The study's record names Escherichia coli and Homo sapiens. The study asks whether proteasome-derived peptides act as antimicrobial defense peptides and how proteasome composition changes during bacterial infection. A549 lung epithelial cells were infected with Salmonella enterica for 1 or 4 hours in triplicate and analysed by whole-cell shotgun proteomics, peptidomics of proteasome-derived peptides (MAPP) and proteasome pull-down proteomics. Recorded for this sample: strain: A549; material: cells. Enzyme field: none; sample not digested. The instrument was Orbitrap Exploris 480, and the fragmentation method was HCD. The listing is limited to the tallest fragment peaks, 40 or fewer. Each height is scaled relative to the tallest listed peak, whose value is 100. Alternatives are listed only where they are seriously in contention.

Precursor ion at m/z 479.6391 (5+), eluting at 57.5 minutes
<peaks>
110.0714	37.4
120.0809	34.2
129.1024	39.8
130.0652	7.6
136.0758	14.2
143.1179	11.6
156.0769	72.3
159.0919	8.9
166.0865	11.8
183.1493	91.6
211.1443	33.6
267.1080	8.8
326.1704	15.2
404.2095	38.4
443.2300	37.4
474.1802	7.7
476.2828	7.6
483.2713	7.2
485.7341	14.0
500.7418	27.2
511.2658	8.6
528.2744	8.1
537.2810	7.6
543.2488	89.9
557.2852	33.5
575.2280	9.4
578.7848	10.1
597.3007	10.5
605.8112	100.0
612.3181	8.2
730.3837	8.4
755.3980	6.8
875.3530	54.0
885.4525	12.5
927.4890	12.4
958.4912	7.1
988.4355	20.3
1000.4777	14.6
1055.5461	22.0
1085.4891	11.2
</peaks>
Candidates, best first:
1. PLGGWTKDDDVPLDWRMKQH (99%)
Mods: none
Molecular formula: C107H160N30O31S
Monoisotopic mass: 2393.1586 Da
Error: +0.2 ppm
Matched intensity: 70%
Protein's organism: Homo sapiens
Order not shown by the fragments: P1-L2, G3-W5, K7-D9, W15-Q19
Assigned peaks: 605.8112 y9^2+, 183.1493 a2, 543.2488 b10^2+, 156.0769 y1, 404.2095 y9^3+, 110.0714 imm H, 443.2300 y6^2+, 211.1443 b2, 557.2852 y8^2+, 500.7418 y7^2+, 326.1704 int. PLD, 1000.4777 y7, 485.7341 b9^2+, 885.4525 y6, 1085.4891 b10, 597.3007 y9-17^2+, 159.0919 imm W, 267.1080 y2-17, 511.2658 b5, 612.3181 b6, 474.1802 int. KDDD, 483.2713 a5